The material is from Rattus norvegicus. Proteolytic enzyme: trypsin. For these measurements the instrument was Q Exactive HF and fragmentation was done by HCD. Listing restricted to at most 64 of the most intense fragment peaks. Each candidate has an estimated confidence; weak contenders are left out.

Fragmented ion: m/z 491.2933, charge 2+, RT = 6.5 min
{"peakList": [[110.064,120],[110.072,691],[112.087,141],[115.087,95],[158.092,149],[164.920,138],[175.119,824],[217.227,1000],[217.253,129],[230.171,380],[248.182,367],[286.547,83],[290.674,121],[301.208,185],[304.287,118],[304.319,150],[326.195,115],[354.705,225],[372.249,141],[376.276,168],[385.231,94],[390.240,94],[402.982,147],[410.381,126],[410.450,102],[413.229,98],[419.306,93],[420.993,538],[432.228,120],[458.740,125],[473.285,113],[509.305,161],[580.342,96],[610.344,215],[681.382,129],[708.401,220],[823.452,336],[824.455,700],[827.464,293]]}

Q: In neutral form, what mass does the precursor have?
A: 980.572 Da, from (m/z − 1.00728) × 2.

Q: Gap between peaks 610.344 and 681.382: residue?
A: The peaks are 71.038 apart, matching alanine (A) with residue mass 71.037.

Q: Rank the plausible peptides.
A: [TMT6plex]-AAHAAGVR, probability 99%

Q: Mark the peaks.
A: 175.119 (y1); 473.285 (y5); 610.344 (y6); 681.382 (y7); 301.208 (b1); 372.249 (b2); 509.305 (b3); 580.342 (b4); 290.674 (b4++); 326.195 (b5++); 708.401 (b6); 354.705 (b6++); 158.092 (y1-NH3); 110.072 (imm. H); 112.087 (imm. R-NH3); 230.171 (tag ion)

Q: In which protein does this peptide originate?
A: Uridine phosphorylase (Upp1, Q499V1), residues 240 to 247.

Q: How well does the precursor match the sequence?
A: Theoretical m/z 491.2932; mass error +0.2 ppm.

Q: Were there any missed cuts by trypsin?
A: Missed sites: 0.